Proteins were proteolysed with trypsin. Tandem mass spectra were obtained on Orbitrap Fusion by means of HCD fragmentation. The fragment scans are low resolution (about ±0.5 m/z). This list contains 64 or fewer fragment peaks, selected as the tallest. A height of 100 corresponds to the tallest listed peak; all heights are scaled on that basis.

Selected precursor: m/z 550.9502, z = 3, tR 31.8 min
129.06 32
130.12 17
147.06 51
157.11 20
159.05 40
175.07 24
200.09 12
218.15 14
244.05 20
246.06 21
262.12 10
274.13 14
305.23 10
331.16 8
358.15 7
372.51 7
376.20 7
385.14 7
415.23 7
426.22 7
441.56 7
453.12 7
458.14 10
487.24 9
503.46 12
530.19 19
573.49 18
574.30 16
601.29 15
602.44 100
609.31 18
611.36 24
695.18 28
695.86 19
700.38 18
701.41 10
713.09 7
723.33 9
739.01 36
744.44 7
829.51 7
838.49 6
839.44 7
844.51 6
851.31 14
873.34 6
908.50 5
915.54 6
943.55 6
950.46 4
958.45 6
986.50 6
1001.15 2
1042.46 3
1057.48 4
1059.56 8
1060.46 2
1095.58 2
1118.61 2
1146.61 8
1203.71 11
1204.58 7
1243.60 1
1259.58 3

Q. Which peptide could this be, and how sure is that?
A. SSSWGSTEQLKEIAK, very high, 99%

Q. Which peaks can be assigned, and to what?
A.
602.44: y11++
147.06: y1 or a2
159.05: immonium W
739.01: y13++
129.06: y1-H2O
695.18: y12++
175.07: b2
244.05: b3-H2O
157.11: b2-H2O
530.19: y9++
218.15: y2
200.09: y2-H2O
1203.71: y11
262.12: b3
487.24: b5-H2O or y13-H2O+++
1146.61: y10
1059.56: y9
331.16: y3
415.23: y7++
1204.58: y11 iso1
829.51: y7
958.45: y8
950.46: b9
1060.46: y9 iso1

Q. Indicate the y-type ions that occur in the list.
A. y2, y3, y7, y8, y9, y10, y11, y12 and y13.